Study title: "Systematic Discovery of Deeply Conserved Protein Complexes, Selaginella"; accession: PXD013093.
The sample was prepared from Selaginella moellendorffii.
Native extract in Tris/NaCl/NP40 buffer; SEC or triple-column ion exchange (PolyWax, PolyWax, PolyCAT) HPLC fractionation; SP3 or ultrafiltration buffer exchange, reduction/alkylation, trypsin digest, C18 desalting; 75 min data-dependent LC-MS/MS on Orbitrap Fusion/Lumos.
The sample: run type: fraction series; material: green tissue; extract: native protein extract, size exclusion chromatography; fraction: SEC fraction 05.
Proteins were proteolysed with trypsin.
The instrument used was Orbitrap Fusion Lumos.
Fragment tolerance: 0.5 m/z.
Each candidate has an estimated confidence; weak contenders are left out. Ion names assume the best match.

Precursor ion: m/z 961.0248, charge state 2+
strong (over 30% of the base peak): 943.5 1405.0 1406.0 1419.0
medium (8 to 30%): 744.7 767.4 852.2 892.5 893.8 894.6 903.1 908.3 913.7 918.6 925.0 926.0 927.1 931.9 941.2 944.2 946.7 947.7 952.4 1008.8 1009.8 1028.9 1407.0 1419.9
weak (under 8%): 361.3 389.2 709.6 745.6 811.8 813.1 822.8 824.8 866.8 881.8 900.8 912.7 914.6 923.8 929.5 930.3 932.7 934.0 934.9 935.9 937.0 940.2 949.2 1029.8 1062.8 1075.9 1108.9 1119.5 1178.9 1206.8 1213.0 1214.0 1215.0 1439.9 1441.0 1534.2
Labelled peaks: 361.3: a4, 709.6: y6, 767.4: y14^2, 822.8: y7, 852.2: y16^2, 893.8: y8, 894.6: y8 iso1, 913.7: b9, 914.6: b9 iso1, 952.4: parent-18^2, 1008.8: y9, 1028.9: b10, 1029.8: b10 iso1, 1178.9: y11, 1405.0: y13, 1406.0: y13 iso1, 1439.9: b14, 1441.0: b14 iso1
Interpretation: AFGLKPEAVDALQVTFSK
Confidence: 0.99
Competing matches: none close
PTMs: none; Elemental formula: C89H141N21O26; Theoretical neutral mass: 1920.0357 Da; Bond coverage: 9 of 17; Observed mass: 1920.035 Da; Order not shown by the fragments: A1-F2, G3-L4, P6-E7, A8-V9, Q13-V14, T15-K18